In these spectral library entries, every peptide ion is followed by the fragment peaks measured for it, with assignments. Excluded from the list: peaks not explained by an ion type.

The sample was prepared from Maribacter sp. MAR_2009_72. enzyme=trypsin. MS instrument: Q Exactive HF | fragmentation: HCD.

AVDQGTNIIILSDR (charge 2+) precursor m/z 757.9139
- 143.118,72 a2
- 171.113,46 b2
- 175.119,36 y1
- 215.103,4 int(VD)
- 216.098,5 int(TN)
- 228.134,5 int(NI)
- 244.093,28 int(DQ)
- 286.139,18 b3
- 290.147,9 y2
- 301.113,8 int(DQG)
- 377.178,47 y3
- 386.202,5 a4
- 402.164,4 int(DQGT)
- 414.200,4 b4
- 490.262,66 y4
- 603.346,79 y5
- 606.341,10 y11-H2O^2+
- 686.311,5 b7
- 716.429,98 y6
- 781.388,4 b8-H2O
- 782.375,4 b8-NH3
- 799.397,10 b8
- 829.512,34 y7
- 912.484,4 b9
- 943.559,49 y8
- 1044.604,32 y9
- 1083.615,12 y10-H2O
- 1101.626,100 y10
- 1212.655,13 y11-NH3
- 1229.681,16 y11
- 1326.699,5 y12-H2O
- 1327.696,5 y12-NH3
- 1344.714,36 y12
Assignment confidence: secure

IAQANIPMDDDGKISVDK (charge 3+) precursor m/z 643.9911
- 147.113,8 y1
- 157.133,19 a2
- 185.128,15 b2
- 186.087,21 int(AN)
- 200.103,20 int(AQ)
- 200.138,13 int(NI-CO)
- 228.135,4 int(NI)
- 229.100,5 int(PM)
- 262.139,9 y2
- 271.142,5 int(AQA)
- 299.173,6 int(ANI)
- 313.186,12 b3
- 314.146,12 int(QAN)
- 344.126,6 int(PMD)
- 373.725,3 y7^2+
- 385.182,5 int(AQAN)
- 427.229,5 int(QANI)
- 448.239,11 y4
- 459.157,4 int(PMDD)
- 470.275,4 a5
- 481.239,6 b5-NH3
- 498.265,9 b5
- 546.269,4 y10^2+
- 561.323,8 y5
- 574.184,5 int(PMDDD)
- 611.784,6 y11^2+
- 651.307,7 y12-H2O^2+
- 660.310,100 y12^2+
- 716.848,9 y13^2+
- 746.439,10 y7
- 861.469,7 y8
- 976.489,8 y9
- 1091.521,17 y10
- 1222.558,9 y11
- 1301.599,7 y12-H2O
- 1319.615,65 y12
Assignment confidence: secure

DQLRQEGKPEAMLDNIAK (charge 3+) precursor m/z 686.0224
- 147.113,33 y1
- 201.123,19 y2-NH3
- 218.149,34 y2
- 244.092,23 b2
- 298.140,16 int(PEA)
- 445.275,20 y4
- 513.279,11 b4
- 551.284,53 y10^2+
- 560.301,12 y5
- 591.295,12 b10^2+
- 673.386,20 y6
- 770.376,39 b6
- 804.422,21 y7
- 806.397,23 b14^2+
- 827.398,41 b7
- 863.412,30 b15^2+
- 875.463,44 y8
- 955.491,100 b8
- 1004.506,20 y9
- 1101.558,71 y10
Assignment confidence: secure